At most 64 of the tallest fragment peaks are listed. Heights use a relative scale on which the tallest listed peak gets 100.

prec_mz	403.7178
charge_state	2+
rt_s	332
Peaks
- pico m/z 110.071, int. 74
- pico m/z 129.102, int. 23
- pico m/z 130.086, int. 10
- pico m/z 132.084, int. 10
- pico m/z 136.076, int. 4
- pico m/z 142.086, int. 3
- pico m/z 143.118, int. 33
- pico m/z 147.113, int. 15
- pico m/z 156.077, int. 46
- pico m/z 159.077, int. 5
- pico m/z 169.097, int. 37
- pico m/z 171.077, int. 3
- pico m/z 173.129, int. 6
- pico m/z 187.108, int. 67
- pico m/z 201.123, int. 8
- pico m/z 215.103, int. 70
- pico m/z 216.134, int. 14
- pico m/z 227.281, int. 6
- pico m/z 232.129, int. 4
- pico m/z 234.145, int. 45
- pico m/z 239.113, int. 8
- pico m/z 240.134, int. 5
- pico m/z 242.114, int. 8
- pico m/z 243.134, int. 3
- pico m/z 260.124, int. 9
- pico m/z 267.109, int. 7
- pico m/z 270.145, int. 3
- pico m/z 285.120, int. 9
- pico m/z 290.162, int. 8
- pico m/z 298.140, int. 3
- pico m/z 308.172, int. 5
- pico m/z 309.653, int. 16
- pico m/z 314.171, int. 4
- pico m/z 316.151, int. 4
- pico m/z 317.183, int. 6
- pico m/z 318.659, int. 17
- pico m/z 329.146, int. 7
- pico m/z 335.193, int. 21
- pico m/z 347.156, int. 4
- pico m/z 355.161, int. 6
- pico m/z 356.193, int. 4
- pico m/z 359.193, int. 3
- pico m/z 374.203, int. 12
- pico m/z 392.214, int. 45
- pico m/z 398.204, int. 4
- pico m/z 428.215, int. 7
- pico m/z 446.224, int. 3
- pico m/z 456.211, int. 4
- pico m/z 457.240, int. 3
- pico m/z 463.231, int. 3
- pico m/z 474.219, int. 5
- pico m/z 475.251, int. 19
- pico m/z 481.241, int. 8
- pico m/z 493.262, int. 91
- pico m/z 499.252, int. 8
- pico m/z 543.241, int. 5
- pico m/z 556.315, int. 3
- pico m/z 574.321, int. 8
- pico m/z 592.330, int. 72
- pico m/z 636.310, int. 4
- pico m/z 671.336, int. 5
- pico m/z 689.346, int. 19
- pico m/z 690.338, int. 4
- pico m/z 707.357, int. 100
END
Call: VDVTGTSK
Estimated confidence: almost certain, 99%
Alternative assignments: none found
PTMs: none
Molecular formula: C33H59N9O14
Explained intensity: 64%
Stretches of unproven order: none
Explained peaks:
ion	m/z
y1-H2O	129.102
y1-NH3	130.086
y1	147.113
int(TG)	159.077
int(VT-CO)	173.129
a2	187.108
int(VT)	201.123
b2	215.103
y2-H2O	216.134
y2	234.145
int(TGT-H2O)	242.114
int(TGT)	260.124
int(DVT-H2O)	298.140
b3	314.171
int(DVT)	316.151
y3-H2O	317.183
y3	335.193
int(TGTS)	347.156
int(VTGT)	359.193
y4-H2O	374.203
y4	392.214
y5-H2O	475.251
y5	493.262
y6-H2O	574.321
y6	592.330
y7-H2O	689.346
y7	707.357

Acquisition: Digestion was done with trypsin. Note that fragmentation was by HCD.